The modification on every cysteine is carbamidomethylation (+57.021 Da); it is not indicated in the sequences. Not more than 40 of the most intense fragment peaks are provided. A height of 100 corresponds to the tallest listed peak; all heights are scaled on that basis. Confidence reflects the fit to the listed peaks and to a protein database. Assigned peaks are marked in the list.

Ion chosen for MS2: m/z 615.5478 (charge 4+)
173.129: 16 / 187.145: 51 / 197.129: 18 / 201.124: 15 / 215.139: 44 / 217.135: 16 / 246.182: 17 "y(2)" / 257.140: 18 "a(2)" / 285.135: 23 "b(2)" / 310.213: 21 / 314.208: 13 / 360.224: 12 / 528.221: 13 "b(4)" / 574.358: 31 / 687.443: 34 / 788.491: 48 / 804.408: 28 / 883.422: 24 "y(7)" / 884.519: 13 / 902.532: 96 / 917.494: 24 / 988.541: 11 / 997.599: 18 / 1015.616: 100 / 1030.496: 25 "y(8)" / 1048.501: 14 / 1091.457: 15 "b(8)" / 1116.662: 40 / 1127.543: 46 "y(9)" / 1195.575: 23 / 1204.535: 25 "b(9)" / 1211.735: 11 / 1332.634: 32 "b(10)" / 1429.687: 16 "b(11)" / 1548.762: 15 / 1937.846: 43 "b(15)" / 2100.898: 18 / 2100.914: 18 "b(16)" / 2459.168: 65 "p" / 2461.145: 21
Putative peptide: HFNEYRDELKPFMDDYLVK
Certainty: 99%
Also possible: none found
Modifications: none; Formula: C113H163N27O33S; Error: -0.3 ppm; Intensity explained: 33%; From protein: Apolipoprotein A-Ib (apoa1b, A0A0R4IKF0); Location: 127-145; Taxon: Danio rerio

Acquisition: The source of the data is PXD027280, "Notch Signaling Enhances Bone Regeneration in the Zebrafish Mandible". Sampled organism(s): Danio rerio. Sample details: material: regenerating mandible tissue. Protein cleavage by trypsin. What were the spectra measured on? Q Exactive HF. Fragment m/z values are singly charged equivalents where a charge could be assigned, and as recorded otherwise.